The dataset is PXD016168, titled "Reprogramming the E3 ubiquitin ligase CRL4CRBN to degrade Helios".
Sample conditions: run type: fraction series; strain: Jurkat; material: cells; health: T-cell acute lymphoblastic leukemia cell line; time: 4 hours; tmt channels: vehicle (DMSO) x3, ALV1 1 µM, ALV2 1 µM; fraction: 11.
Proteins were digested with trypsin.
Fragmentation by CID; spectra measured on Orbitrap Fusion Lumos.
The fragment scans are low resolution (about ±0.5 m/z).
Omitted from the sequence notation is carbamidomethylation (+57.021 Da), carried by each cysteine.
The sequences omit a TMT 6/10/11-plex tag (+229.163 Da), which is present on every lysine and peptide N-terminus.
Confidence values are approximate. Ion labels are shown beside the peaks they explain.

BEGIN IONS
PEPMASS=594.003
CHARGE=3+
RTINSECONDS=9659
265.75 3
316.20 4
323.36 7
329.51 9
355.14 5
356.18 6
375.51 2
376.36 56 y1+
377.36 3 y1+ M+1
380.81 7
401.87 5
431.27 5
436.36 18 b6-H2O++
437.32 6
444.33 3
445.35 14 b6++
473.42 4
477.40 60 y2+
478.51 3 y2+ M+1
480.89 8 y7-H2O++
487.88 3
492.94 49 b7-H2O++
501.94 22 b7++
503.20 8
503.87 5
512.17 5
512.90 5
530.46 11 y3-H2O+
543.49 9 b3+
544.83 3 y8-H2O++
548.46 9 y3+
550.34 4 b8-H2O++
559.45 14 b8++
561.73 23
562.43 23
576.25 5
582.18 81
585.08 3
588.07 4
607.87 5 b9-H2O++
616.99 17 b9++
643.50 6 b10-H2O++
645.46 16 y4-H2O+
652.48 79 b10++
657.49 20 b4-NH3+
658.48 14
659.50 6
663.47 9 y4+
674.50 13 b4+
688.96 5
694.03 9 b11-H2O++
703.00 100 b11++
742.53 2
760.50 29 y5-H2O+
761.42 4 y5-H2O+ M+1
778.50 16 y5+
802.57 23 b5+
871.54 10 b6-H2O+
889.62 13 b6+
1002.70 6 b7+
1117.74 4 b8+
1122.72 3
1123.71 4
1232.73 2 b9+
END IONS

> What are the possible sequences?
LSLMQSLDDATK (prob. 99%)

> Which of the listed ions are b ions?
b3, b4, b5, b6, b7, b8, b9, b10 and b11.

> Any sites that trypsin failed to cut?
Zero.